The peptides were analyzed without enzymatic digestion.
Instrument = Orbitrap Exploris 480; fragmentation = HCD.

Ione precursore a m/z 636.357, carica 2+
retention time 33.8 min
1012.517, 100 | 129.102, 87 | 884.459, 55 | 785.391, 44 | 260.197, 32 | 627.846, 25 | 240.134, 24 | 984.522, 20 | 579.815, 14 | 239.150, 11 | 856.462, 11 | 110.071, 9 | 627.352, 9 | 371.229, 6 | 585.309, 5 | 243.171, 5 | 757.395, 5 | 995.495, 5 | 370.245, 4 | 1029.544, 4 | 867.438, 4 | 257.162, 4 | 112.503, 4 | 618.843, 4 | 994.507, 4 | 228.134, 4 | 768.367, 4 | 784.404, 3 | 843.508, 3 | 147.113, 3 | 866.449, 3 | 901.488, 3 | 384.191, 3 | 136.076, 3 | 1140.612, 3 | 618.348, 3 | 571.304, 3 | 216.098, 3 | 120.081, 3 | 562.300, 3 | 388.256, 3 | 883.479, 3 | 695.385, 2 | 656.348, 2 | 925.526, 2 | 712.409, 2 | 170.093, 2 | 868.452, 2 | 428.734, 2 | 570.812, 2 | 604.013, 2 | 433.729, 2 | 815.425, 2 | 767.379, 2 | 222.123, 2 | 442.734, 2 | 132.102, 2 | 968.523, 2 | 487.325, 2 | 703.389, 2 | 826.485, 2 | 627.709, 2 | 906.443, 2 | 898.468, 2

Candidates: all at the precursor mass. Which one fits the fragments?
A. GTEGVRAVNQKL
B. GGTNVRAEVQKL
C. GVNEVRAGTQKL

Candidate B: GGTNVRAEVQKL. b and y ions matched: 8 for A, 14 for B and 8 for C.

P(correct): 0.99
Assignments: b10 at 1012.517 | b9 at 884.459 | b8 at 785.391 | y2 at 260.197 | parent-17^2+ at 627.846 | a10 at 984.522 | a9 at 856.462 | parent-18^2+ at 627.352 | y3-17 at 371.229 | b6 at 585.309 | y2-17 at 243.171 | a8 at 757.395 | b10-17 at 995.495 | y3-18 at 370.245 | b9-17 at 867.438 | int QK at 257.162 | b10-18 at 994.507 | int VQ at 228.134 | b8-17 at 768.367 | y7 at 843.508 | b9-18 at 866.449 | b8-18^2+ at 384.191 | b11 at 1140.612 | b3 at 216.098 | b11-17^2+ at 562.300 | y3 at 388.256 | b7 at 656.348 | b11^2+ at 570.812 | b9-18^2+ at 433.729 | b8-18 at 767.379 | b9^2+ at 442.734 | y1 at 132.102 | y4 at 487.325 | y7-17 at 826.485